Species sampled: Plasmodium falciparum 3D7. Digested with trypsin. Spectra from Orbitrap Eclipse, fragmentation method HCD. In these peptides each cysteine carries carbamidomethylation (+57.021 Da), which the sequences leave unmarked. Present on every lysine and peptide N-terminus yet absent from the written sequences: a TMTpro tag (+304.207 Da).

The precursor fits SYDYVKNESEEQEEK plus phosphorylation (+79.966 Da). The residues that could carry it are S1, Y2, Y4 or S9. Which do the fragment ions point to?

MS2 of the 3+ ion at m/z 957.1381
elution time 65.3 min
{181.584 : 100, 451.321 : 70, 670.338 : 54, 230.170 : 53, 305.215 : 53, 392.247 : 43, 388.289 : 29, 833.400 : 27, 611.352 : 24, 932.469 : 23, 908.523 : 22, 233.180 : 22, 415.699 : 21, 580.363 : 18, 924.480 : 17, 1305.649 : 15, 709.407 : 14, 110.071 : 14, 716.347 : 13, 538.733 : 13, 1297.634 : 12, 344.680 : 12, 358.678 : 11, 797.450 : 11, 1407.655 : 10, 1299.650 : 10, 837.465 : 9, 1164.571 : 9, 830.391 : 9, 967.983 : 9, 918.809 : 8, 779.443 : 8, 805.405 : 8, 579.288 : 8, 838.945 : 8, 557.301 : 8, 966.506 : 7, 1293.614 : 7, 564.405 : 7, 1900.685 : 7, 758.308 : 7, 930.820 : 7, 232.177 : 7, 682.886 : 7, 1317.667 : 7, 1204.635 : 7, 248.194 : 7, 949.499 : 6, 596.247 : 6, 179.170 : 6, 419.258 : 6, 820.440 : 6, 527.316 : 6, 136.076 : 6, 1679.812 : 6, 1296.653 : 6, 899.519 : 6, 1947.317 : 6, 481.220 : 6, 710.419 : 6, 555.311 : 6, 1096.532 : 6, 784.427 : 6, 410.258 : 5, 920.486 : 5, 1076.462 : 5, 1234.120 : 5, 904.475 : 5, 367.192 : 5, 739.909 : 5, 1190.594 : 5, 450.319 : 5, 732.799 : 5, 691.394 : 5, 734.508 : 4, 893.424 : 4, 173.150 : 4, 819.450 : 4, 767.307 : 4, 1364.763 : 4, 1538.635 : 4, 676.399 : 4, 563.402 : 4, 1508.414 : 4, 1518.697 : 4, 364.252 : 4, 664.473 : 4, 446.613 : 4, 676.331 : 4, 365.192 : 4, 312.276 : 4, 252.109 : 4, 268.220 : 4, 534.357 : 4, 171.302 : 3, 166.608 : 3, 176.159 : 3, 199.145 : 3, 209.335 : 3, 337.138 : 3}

The evidence from b6++ at 682.886, b4 at 833.400 and b5 at 932.469 fits S9 and not Y4. Judged by b3 at 670.338, b4 at 833.400 and b5 at 932.469, the fit is to S9 and not to Y2. b1 at 392.247, b3 at 670.338 and b4 at 833.400: consistent with S9, not with S1. S9 bears the modification, and the peptide is SYDYVKNES(ph)EEQEEK.

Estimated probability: 0.99
Peak identities: y1 = 451.321 | b3 = 670.338 | intact tag = 305.215 | b1 = 392.247 | b4 = 833.400 | b5 = 932.469 | y2 = 580.363 | prec-H3PO4+++ = 924.480 | y3 = 709.407 | y9-H3PO4 = 1407.655 | y4 = 837.465 | y7-H3PO4 = 1164.571 | b11-H3PO4++ = 967.983 | a4 = 805.405 | b9-H3PO4++ = 838.945 | y5 = 966.506 | y8-H3PO4 = 1293.614 | b6++ = 682.886 | y4-NH3 = 820.440 | a2 = 527.316 | immonium Y = 136.076 | b2 = 555.311 | b13-H3PO4++ = 1096.532 | y10-H3PO4++ = 920.486 | a5 = 904.475 | b7++ = 739.909 | y14-H3PO4++ = 1190.594 | y3-H2O = 691.394 | y4-H2O = 819.450 | b6 = 1364.763 | int. KNE = 676.399 | a1 = 364.252